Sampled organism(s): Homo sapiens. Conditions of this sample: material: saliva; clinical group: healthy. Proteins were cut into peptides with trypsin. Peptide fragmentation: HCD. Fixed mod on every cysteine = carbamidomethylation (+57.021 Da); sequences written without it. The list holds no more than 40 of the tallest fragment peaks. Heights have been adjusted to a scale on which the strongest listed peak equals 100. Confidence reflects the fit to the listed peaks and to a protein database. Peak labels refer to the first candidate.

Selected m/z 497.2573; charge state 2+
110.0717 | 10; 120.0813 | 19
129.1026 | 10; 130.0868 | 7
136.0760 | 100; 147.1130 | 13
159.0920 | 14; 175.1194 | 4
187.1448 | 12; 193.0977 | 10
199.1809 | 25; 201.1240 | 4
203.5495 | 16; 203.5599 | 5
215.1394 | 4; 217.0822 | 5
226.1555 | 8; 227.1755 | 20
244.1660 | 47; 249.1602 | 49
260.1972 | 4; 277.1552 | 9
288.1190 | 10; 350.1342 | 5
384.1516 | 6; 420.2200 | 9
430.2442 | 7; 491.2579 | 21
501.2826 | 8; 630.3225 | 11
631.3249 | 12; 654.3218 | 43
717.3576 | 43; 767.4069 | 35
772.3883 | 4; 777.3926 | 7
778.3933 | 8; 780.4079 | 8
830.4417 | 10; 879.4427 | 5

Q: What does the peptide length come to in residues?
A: 8 amino acid residues.

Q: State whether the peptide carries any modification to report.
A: No, none to report.

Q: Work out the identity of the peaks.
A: 147.1130 is y1 +K | 244.1660 is y2 +P | 430.2442 is y3 +W | 501.2826 is y4 +A | 630.3225 is y5 +E | 717.3576 is y6 +S | 830.4417 is y7 +L | 277.1552 is b2 +YL | 129.1026 is y1-H2O | 130.0868 is y1-NH3 | 226.1555 is y2-H2O | 249.1602 is a2 | 201.1240 is internal LS | 217.0822 is internal SE | 288.1190 is internal SEA | 136.0760 is imm Y | 159.0920 is imm W

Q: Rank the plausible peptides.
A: YLSEAWPK
Confidence: 99%